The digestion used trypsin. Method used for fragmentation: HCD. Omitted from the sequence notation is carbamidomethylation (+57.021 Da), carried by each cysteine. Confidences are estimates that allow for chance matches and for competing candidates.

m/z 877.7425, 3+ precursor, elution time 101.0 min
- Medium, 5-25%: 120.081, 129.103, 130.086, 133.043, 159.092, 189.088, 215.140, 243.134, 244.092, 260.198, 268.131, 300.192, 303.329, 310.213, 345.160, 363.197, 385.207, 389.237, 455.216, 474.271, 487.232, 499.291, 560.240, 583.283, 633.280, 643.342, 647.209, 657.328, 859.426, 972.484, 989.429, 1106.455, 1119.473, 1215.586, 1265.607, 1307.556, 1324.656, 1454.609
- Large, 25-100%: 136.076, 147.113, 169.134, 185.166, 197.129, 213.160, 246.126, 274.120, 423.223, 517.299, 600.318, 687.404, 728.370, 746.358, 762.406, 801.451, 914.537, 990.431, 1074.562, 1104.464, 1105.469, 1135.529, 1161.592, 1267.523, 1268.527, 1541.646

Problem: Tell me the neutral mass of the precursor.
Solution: That works out to 2630.206 Da: (m/z − 1.00728) × 3.

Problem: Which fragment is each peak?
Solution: 147.113: y1, 260.198: y2, 389.237: y3, 517.299: y4, 687.404: y6, 801.451: y7, 914.537: y8, 1074.562: y9, 1161.592: y10, 1324.656: y11, 189.088: b2, 385.207: b4, 1307.556: b11, 129.103: y1-H2O, 130.086: y1-NH3, 499.291: y4-H2O, 268.131: b3-H2O, 643.342: b6-H2O, 310.213: PVL internal, 133.043: Imm-C(cam), 136.076: Imm-Y

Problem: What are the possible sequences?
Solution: STPVLYNCENEYSCINGIQELK (confidence 99%)